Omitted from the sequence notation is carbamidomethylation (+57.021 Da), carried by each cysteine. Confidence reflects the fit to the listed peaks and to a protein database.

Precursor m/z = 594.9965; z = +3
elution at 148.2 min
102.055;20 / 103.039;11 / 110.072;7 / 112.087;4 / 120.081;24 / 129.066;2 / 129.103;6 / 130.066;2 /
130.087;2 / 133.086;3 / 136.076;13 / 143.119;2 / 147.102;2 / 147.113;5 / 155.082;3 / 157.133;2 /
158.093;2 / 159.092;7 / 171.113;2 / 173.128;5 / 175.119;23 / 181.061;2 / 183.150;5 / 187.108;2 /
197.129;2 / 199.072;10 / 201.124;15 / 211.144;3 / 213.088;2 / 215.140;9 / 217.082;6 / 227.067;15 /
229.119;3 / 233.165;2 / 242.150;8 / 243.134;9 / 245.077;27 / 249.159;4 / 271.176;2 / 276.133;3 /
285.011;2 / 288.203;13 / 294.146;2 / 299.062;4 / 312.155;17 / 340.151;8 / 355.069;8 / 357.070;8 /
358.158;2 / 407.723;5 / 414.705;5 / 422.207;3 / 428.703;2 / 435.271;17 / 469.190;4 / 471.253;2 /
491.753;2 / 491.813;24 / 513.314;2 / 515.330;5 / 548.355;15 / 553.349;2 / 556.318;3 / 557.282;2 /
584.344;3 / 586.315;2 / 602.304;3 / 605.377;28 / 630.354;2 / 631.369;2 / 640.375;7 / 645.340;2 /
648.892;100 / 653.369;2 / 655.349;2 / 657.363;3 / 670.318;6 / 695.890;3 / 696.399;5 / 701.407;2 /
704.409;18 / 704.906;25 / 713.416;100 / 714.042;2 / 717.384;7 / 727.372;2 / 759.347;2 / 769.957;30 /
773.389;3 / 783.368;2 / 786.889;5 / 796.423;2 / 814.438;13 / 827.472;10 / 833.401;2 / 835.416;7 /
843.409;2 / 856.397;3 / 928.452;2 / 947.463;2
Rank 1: EDIESNLLRPTGVALR (confidence 0.99)
Chemical formula: C76H131N23O26
Mass error: +2.3 ppm
Cleavages seen: 11 of 15
Protein match: Dysferlin (DYSF, O75923)
Position in protein: 362-377
Neutral mass: 1781.968 Da
Order not fixed by the main ion series: R9-T11, G12-A14
Assignments: 648.892 y12++; 713.416 y13++; 769.957 y14++; 605.377 y11++; 245.077 b2; 704.906 y13-NH3++; 491.813 y9++; 175.119 y1; 102.055 a1; 704.409 y13-H2O++; 435.271 y8++; 227.067 b2-H2O; 201.124 int. DI-CO; 548.355 y10++; 288.203 y2; 827.472 y15++; 243.134 int. IE; 215.140 int. IE-CO; 340.151 b3-H2O; 640.375 y12-NH3++; 217.082 a2; 515.330 y5; 112.087 immonium R-NH3; 469.190 b4-H2O; 229.119 int. DI; 796.423 b15-NH3++; 158.093 y1-NH3; 358.158 b3; 143.119 int. VA-CO; 171.113 int. VA; 271.176 y2-NH3

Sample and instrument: Species: Homo sapiens. Conditions of this sample: method: Q Exactive, LC-MS/MS. The protease used was trypsin. The fragmentation method was HCD.